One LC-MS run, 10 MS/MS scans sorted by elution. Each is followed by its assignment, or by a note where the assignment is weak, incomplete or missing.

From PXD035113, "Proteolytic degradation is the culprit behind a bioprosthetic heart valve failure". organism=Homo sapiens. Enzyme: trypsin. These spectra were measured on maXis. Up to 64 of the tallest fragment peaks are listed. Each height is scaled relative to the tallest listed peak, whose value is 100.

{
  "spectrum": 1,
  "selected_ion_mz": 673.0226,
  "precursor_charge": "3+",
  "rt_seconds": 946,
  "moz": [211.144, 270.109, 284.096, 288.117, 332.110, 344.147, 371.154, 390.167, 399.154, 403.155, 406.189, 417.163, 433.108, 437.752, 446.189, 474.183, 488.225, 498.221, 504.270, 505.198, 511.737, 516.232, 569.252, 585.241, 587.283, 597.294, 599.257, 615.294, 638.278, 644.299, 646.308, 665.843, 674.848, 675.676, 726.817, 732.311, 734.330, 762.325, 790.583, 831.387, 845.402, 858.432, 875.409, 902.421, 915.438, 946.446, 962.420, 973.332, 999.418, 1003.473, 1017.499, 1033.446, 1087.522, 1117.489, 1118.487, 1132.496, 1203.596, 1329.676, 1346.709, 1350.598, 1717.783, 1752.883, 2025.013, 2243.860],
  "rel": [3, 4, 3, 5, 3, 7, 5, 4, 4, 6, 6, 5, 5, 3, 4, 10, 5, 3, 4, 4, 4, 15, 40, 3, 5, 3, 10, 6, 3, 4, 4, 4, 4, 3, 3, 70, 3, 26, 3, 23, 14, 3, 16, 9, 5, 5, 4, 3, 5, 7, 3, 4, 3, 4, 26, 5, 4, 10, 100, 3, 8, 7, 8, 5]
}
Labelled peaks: 406.189 -> y3 | 569.252 -> y4 | 732.311 -> y5 | 831.387 -> y6 | 902.421 -> y7 | 1003.473 -> y8 | 1118.487 -> y9
Possible peptides:
#1 LKLSSVTAVDTAVYYC[Carbamidomethyl]AR, probable

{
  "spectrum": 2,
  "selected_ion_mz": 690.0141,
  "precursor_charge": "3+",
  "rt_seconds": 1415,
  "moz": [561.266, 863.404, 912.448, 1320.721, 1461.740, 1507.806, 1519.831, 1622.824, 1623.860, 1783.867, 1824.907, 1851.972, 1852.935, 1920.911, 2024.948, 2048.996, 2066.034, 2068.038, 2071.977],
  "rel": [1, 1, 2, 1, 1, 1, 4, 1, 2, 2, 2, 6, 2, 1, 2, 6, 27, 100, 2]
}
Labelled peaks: 1507.806 -> y12 | 1622.824 -> y13 | 1851.972 -> y15 | 2068.038 -> precursor
Possible peptides:
#1 SETKDLLFRD[Carbamidomethyl]DTVC[Carbamidomethyl]LAK, unlikely
#2 SETKDLLFRDD[Carbamidomethyl]TVC[Carbamidomethyl]LAK, unlikely
#3 SETKD[Carbamidomethyl]LLFRDDTVC[Carbamidomethyl]LAK, unlikely
These differ only in where the modification sits.

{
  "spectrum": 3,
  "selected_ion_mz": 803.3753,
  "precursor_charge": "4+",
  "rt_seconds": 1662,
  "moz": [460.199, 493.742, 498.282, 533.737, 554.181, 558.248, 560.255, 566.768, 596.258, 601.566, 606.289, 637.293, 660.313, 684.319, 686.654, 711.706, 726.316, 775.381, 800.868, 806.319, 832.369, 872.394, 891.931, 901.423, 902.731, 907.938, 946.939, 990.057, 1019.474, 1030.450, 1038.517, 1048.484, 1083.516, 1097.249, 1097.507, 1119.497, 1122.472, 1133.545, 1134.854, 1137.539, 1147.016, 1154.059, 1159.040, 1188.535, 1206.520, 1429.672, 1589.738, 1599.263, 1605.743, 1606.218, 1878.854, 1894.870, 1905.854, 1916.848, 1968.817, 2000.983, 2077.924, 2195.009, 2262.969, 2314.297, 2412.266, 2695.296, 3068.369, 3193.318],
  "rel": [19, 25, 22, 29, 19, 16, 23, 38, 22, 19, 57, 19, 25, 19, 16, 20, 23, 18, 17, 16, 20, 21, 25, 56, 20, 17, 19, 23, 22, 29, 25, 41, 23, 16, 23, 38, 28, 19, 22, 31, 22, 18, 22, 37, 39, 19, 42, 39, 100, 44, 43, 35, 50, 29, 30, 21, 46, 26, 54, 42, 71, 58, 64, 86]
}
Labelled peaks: 460.199 -> b7²⁺ | 558.248 -> b9-NH3²⁺ | 560.255 -> y10²⁺ | 566.768 -> b9²⁺ | 606.289 -> y5 | 832.369 -> b6 | 946.939 -> y17²⁺ | 1030.450 -> y9-H2O | 1119.497 -> y10 | 1137.539 -> b20²⁺ | 1188.535 -> y11-H2O | 1206.520 -> y11 | 1605.743 -> precursor²⁺ | 1905.854 -> b16
Possible peptides:
#1 LKC[Carbamidomethyl]DEWSVNSVGKIEC[Carbamidomethyl]VSAE[Dehydrated]TTEDC[Carbamidomethyl]IAK, unlikely
#2 LKC[Carbamidomethyl]DEWSVNSVGKIEC[Carbamidomethyl]VSAET[Dehydrated]TEDC[Carbamidomethyl]IAK, unlikely
#3 LKC[Carbamidomethyl]DEWSVNSVGKIEC[Carbamidomethyl]VSAETT[Dehydrated]EDC[Carbamidomethyl]IAK, unlikely
#4 LKC[Carbamidomethyl]DEWSVNSVGKIEC[Carbamidomethyl]VSAETTE[Dehydrated]DC[Carbamidomethyl]IAK, unlikely
These differ only in where the modification sits.

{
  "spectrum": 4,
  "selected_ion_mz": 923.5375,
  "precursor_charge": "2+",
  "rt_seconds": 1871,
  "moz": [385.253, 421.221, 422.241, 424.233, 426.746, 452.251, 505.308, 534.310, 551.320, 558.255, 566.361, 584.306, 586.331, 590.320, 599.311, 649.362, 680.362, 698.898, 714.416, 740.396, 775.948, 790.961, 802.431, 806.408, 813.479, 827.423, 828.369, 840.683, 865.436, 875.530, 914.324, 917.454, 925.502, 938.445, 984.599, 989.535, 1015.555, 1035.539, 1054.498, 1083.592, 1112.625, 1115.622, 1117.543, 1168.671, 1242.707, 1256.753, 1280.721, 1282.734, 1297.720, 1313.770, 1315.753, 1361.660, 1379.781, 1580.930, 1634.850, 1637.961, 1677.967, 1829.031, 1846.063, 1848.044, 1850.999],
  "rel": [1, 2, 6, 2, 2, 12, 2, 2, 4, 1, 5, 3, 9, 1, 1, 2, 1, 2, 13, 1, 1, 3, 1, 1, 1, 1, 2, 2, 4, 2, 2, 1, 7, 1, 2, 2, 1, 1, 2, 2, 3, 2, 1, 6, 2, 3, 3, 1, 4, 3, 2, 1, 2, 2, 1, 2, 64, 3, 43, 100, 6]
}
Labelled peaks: nothing assigned
Possible peptides: no reliable match

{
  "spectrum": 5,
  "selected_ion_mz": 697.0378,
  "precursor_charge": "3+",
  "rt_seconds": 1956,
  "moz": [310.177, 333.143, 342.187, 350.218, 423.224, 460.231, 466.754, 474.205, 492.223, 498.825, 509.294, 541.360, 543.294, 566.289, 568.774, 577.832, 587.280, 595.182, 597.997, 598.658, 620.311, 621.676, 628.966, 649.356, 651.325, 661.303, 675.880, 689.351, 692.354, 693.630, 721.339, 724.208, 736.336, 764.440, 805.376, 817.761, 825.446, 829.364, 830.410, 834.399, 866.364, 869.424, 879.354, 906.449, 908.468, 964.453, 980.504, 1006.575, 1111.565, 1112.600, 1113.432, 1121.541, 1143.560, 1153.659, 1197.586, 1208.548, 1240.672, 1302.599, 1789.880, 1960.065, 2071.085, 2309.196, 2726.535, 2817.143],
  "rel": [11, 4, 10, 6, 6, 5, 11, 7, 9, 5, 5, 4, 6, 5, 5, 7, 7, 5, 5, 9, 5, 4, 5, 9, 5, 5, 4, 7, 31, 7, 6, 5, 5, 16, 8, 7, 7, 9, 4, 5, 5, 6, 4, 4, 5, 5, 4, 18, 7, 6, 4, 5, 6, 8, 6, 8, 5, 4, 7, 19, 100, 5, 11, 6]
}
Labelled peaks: 310.177 -> y2 | 474.205 -> b4-H2O | 492.223 -> b4 | 736.336 -> b6 | 764.440 -> y6 | 805.376 -> b7-H2O | 1006.575 -> y9 | 1153.659 -> y10 | 1197.586 -> b11
Possible peptides:
#1 [Carbamidomethyl]-EPAHLMSLFGGKPMIIYK, unlikely
#2 EPAH[Carbamidomethyl]LMSLFGGKPMIIYK, unlikely
These differ only in where the modification sits.

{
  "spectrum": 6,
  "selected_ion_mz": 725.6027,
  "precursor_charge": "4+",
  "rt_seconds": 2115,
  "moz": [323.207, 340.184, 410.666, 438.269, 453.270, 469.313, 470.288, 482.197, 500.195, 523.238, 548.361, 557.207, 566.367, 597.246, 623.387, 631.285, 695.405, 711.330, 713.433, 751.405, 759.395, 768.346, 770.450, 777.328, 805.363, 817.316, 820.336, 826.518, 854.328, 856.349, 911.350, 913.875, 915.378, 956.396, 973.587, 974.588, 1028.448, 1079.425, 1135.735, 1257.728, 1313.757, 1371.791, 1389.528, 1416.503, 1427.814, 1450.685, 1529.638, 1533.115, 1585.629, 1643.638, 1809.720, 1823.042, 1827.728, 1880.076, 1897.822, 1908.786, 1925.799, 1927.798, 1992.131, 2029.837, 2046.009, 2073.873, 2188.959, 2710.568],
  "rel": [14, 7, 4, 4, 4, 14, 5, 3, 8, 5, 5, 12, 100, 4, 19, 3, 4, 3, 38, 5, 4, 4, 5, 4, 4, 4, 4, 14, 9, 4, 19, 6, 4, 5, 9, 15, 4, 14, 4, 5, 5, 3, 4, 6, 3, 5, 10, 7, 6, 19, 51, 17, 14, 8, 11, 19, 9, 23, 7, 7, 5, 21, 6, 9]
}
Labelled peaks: 323.207 -> int PPK | 469.313 -> y4 | 566.367 -> y5 | 713.433 -> y6 | 826.518 -> y7 | 973.587 -> y8 | 1313.757 -> y12 | 1416.503 -> b12 | 1643.638 -> b15 | 1809.720 -> b17-H2O | 1827.728 -> b17 | 1908.786 -> b18-H2O | 2073.873 -> b19
Possible peptides:
#1 C[Trioxidation]C[Carbamidomethyl]VEC[Carbamidomethyl]PPC[Carbamidomethyl]PAPPVAGPSVFLFPPKPK, unlikely

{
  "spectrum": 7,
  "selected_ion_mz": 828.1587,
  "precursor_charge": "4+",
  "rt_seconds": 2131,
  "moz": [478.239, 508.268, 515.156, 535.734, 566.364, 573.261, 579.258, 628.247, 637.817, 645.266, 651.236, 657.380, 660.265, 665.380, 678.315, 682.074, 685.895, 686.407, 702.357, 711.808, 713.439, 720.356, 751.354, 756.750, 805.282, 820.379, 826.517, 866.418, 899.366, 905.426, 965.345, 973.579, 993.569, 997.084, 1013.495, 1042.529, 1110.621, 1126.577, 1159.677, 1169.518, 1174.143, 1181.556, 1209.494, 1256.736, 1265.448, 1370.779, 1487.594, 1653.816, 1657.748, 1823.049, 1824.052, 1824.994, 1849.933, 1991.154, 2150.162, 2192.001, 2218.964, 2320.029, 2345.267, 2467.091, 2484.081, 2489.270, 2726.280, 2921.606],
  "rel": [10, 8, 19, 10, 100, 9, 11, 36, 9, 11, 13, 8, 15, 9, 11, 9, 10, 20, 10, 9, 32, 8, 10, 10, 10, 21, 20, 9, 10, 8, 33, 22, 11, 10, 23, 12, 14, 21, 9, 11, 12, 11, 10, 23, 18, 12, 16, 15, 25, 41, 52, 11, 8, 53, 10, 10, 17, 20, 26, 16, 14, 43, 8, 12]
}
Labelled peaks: 566.364 -> y5 | 651.236 -> b11-H2O²⁺ | 657.380 -> y12²⁺ | 685.895 -> y13²⁺ | 713.439 -> y6 | 826.517 -> y7 | 973.579 -> y8 | 1159.677 -> y10 | 1256.736 -> y11 | 1370.779 -> y13 | 1487.594 -> b13 | 1823.049 -> y17 | 1824.052 -> y17 13C | 1991.154 -> y19 | 2320.029 -> b22-NH3 | 2467.091 -> b23-NH3 | 2484.081 -> b23 | 2726.280 -> b25-H2O
Possible peptides:
#1 SC[Carbamidomethyl]DTPPPC[Carbamidomethyl]PRC[Trioxidation]PAPELLGGPSVFLFPPKPK, unlikely

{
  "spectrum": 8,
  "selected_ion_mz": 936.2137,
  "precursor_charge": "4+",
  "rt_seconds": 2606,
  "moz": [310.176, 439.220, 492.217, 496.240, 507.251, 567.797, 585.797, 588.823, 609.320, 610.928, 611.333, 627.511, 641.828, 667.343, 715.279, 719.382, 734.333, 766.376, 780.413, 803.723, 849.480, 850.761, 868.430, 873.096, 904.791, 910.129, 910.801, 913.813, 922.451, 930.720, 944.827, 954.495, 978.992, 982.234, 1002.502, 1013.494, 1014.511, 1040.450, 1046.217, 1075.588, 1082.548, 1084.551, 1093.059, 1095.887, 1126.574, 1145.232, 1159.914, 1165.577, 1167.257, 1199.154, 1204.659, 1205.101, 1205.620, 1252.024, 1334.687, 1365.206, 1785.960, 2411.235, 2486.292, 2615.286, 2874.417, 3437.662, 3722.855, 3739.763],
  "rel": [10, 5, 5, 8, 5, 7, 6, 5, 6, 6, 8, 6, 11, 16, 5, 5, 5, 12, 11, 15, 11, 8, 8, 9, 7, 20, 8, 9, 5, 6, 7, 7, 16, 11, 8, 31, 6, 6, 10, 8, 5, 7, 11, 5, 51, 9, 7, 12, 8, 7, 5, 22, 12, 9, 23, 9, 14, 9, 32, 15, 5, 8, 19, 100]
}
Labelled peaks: nothing assigned
Possible peptides: no confident match

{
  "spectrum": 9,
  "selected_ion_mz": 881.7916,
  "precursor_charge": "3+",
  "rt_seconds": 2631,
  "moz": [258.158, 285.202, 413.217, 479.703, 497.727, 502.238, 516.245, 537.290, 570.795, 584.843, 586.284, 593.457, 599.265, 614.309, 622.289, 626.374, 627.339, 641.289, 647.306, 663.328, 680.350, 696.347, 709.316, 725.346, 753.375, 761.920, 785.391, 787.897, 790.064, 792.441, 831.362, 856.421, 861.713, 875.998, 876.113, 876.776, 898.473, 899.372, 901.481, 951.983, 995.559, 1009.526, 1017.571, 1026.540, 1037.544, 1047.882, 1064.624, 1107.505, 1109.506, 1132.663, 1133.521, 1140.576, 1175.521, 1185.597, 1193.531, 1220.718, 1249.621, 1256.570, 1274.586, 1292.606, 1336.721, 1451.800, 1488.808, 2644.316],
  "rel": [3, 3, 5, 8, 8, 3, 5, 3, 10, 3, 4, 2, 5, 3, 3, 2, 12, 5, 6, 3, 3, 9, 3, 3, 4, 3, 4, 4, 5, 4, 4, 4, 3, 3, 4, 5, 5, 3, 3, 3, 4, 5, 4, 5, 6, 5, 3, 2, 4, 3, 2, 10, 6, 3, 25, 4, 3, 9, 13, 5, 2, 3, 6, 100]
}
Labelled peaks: 627.339 -> y11²⁺ | 785.391 -> y7 | 831.362 -> b7 | 898.473 -> y8 | 1009.526 -> y9-NH3 | 1037.544 -> b18²⁺ | 1185.597 -> b10
Possible peptides:
#1 DLKC[Carbamidomethyl]ENALLQGFNLKLTDFGFAK selected as M+1, likely

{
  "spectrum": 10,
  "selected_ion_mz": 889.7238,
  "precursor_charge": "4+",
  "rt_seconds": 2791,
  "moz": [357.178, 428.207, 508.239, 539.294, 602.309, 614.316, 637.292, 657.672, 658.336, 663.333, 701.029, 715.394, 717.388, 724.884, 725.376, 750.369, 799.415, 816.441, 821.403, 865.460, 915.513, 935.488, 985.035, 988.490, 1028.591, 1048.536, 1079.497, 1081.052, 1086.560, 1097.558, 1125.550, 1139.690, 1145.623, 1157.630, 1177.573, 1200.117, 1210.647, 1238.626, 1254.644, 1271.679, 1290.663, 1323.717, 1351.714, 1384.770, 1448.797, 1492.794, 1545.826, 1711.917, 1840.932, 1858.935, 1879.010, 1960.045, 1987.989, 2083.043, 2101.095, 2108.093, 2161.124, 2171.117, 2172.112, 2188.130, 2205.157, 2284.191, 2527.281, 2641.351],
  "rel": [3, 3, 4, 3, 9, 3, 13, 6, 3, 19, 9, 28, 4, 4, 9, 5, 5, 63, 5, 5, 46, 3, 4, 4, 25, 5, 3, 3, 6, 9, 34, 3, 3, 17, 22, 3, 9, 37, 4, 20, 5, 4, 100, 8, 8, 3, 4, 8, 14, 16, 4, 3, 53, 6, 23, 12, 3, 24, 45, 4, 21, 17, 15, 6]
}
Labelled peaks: 357.178 -> int LNE | 508.239 -> int PPPSE | 602.309 -> y5 | 663.333 -> b6 | 701.029 -> b19³⁺ | 715.394 -> y6 | 724.884 -> b13²⁺ | 799.415 -> y7-NH3 | 816.441 -> y7 | 865.460 -> b16²⁺ | 915.513 -> y8 | 988.490 -> b9 | 1028.591 -> y9 | 1086.560 -> b20²⁺ | 1097.558 -> a10 | 1125.550 -> b10 | 1157.630 -> y10 | 1200.117 -> b22²⁺ | 1238.626 -> b11 | 1254.644 -> y11-NH3 | 1271.679 -> y11 | 1323.717 -> a12 | 1351.714 -> b12 | 1384.770 -> y12 | 1545.826 -> b14 | 1711.917 -> b16-H2O | 1840.932 -> b17-H2O | 1858.935 -> b17 | 1987.989 -> b18 | 2083.043 -> b19-H2O | 2101.095 -> b19 | 2108.093 -> y19 | 2172.112 -> b20 | 2188.130 -> y20-NH3 | 2205.157 -> y20 | 2641.351 -> b24
Possible peptides:
#1 SGNTFRPEVHLLPPPSEELALNELVTLT[Dehydrated]C[Carbamidomethyl]LAR, probable